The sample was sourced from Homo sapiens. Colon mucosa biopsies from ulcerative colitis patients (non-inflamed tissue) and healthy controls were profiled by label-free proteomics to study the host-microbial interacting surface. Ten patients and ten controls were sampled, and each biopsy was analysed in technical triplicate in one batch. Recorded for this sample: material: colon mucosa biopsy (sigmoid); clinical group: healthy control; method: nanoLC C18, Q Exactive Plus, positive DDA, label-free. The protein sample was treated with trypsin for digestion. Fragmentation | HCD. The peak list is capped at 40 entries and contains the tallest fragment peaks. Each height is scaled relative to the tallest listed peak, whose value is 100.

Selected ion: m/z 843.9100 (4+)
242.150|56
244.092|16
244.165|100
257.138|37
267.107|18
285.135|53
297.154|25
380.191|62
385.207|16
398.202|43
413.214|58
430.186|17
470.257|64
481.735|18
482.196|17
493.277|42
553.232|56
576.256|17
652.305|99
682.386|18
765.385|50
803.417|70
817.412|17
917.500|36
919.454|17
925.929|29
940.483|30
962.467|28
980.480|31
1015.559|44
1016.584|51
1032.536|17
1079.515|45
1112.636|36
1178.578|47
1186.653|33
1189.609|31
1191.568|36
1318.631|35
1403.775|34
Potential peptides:
* SEHQAVLQSLSQTIEC[Carbamidomethyl]LQQGGHEEGLVHEK with an M+1 precursor [tentative]
* SEHQAVLQSLSQTIEC[Carbamidomethyl]LQ[Deamidated]QGGHEEGLVHEK [speculative]
* SEHQAVLQSLSQTIEC[Carbamidomethyl]LQQ[Deamidated]GGHEEGLVHEK [speculative]
* SEHQAVLQSLSQ[Deamidated]TIEC[Carbamidomethyl]LQQGGHEEGLVHEK [speculative]
Neutral mass: 3371.611 Da (M+1 peak)
Matched peaks for the leading candidate:
413.21 → y3
481.74 → b9-H2O^2
482.20 → b4
553.23 → b5
652.31 → b6
682.39 → y6
765.39 → b7
817.41 → b15-H2O^2
940.48 → y8
962.47 → b9-H2O
980.48 → b9
1191.57 → y11